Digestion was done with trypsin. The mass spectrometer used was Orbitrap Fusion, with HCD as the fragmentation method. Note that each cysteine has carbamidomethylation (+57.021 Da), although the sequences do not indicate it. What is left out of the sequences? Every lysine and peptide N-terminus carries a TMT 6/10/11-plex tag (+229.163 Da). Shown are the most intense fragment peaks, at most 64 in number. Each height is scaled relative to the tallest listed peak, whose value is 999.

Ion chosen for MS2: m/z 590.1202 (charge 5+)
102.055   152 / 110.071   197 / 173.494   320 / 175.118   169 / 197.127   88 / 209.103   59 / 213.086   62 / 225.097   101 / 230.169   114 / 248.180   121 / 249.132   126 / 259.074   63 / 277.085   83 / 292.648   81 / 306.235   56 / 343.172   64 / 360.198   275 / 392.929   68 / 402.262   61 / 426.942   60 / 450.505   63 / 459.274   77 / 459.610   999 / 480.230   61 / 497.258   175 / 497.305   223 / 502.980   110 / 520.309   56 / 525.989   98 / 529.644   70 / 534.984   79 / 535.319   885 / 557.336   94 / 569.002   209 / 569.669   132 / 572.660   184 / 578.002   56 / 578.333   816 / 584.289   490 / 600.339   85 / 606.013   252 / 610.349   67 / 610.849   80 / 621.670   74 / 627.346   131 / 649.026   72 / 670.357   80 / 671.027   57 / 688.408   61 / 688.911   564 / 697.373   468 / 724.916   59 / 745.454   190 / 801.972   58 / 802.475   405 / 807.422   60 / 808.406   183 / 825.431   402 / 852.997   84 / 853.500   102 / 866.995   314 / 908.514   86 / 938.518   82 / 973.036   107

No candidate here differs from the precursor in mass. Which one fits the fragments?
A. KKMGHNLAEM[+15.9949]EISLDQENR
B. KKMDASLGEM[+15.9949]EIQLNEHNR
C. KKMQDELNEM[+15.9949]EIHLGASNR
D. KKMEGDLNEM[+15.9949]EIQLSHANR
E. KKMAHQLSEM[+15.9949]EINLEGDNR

KKMEGDLNEM[+15.9949]EIQLSHANR, choice D. Matched b and y ion counts: 1 for A, 1 for B, 1 for C, 20 for D and 1 for E.

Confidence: 0.99
Explained peaks:
459.610 b6^3
535.319 b8^3
578.333 b9^3
688.911 b6^2
584.289 y5
697.373 y6
802.475 b8^2
825.431 y7
866.995 b9^2
360.198 y3
497.305 b7^3
110.071 Imm-H
745.454 b7^2
808.406 y7-NH3
497.258 y4
175.118 y1
102.055 Imm-E
627.346 b10^3
249.132 y4^2
230.169 tag ion
225.097 int. SH
277.085 int. EM[+15.9949]
938.518 y8
292.648 y5^2
670.357 b11^3
343.172 y3-NH3
259.074 int. EM[+15.9949]-H2O
402.262 b4^3
480.230 y4-NH3
807.422 y7-H2O
209.103 int. HA